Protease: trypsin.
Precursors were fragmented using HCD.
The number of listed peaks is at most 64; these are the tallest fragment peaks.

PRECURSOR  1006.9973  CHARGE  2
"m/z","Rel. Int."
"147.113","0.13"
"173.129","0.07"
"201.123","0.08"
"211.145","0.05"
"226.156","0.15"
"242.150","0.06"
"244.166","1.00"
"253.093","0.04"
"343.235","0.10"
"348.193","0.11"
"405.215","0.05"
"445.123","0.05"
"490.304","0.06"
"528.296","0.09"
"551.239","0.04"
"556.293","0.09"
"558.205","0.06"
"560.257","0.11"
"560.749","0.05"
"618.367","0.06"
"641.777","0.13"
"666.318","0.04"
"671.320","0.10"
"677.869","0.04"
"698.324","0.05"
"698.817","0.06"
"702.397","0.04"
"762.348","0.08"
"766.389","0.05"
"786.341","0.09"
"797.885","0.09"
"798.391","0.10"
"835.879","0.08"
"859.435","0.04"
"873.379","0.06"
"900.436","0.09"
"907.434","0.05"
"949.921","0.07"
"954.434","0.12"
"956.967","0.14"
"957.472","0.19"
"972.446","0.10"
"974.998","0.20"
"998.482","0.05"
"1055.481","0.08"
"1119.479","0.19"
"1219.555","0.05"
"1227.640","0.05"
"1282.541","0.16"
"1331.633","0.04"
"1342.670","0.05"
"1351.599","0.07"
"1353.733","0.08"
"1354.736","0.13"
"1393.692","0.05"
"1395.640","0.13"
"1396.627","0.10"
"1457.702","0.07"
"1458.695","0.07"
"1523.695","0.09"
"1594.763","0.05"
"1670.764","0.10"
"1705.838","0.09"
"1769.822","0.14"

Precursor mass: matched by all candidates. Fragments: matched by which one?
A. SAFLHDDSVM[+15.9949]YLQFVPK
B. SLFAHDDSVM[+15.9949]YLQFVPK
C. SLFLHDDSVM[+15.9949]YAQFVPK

Candidate B: SLFAHDDSVM[+15.9949]YLQFVPK. Matched b and y fragment ions: 25 for A, 27 for B and 14 for C.

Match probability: 0.99
Peak labels:
m/z 147.113: y1
m/z 173.129: a2
m/z 201.123: b2
m/z 226.156: y2-18
m/z 242.150: int LQ
m/z 244.166: y2
m/z 253.093: int HD
m/z 343.235: y3
m/z 348.193: b3
m/z 405.215: int YLQ
m/z 490.304: y4
m/z 528.296: a5
m/z 551.239: b10-18(2+)
m/z 556.293: b5
m/z 618.367: y5
m/z 641.777: b11(2+)
m/z 671.320: b6
m/z 698.324: b12(2+)
m/z 762.348: b13(2+)
m/z 786.341: b7
m/z 797.885: y13(2+)
m/z 798.391: y13(2+) M+1
m/z 835.879: b14(2+)
m/z 873.379: b8
m/z 954.434: b9-18
m/z 972.446: b9
m/z 974.998: parent-64(2+)
m/z 998.482: parent-17(2+)
m/z 1055.481: b10-64
m/z 1119.479: b10
m/z 1227.640: y10
m/z 1282.541: b11
m/z 1331.633: b12-64
m/z 1342.670: y11
m/z 1395.640: b12
m/z 1457.702: y12
m/z 1458.695: y12 M+1
m/z 1523.695: b13
m/z 1594.763: y13
m/z 1670.764: b14
m/z 1705.838: b15-64
m/z 1769.822: b15